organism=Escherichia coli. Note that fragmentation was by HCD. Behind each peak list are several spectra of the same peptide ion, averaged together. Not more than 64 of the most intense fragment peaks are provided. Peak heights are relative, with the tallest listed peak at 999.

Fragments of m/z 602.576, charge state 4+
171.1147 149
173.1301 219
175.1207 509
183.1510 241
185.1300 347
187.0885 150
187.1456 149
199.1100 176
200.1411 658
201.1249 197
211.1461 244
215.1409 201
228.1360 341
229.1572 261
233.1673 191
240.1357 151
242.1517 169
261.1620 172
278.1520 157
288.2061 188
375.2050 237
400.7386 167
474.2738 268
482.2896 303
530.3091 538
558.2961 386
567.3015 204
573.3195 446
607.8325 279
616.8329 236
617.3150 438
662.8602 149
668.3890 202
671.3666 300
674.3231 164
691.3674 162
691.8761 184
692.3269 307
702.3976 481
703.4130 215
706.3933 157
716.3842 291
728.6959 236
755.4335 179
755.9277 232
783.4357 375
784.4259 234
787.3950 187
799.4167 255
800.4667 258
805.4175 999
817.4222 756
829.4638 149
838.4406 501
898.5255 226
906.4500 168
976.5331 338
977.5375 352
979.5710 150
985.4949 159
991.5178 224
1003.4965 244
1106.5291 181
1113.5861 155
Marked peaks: 175.1207 [y1 +R], 288.2061 [y2 +L], 482.2896 [y4 +GH], 668.3890 [y6 +SV], 755.4335 [y14(2+)], 991.5178 [y18(2+)], 185.1300 [b2 +LA], 755.9277 [y14(2+) iso1]
Call: LALQN[Deamidated]EN[Deamidated]IVGIKDTIDSVGHLR (90%)
Modifications: deamidation on N5 and deamidation on N7
Chemical formula: C104H175N29O36
Calculated monoisotopic mass: 2406.2755 Da
Intensity explained: 12%
Bonds covered: 7 of 21